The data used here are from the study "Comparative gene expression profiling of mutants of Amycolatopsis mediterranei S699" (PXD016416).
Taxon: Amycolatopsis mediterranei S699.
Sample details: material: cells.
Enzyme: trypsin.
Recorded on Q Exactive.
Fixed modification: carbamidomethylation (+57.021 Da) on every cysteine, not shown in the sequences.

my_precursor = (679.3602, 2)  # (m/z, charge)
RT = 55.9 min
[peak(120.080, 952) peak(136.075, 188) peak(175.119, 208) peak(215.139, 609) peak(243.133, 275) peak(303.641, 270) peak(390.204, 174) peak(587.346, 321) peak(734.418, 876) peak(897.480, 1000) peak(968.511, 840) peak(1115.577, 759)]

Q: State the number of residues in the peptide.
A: Residue count: 11.

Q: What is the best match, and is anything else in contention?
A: ELFAYFAEIVR
Certainty: 99%

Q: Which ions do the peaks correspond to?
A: 120.080 (Imm-F) | 136.075 (Imm-Y) | 175.119 (y1) | 215.139 (a2) | 243.133 (b2) | 390.204 (b3) | 587.346 (y5) | 734.418 (y6) | 897.480 (y7) | 968.511 (y8) | 1115.577 (y9)

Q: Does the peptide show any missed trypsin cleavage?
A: Missed sites: 0.

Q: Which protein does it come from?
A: Cytochrome P450 (RAM_32000, A0A9R0P212), residues 205 to 215.

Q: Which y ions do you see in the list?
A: y1, y5, y6, y7, y8 and y9.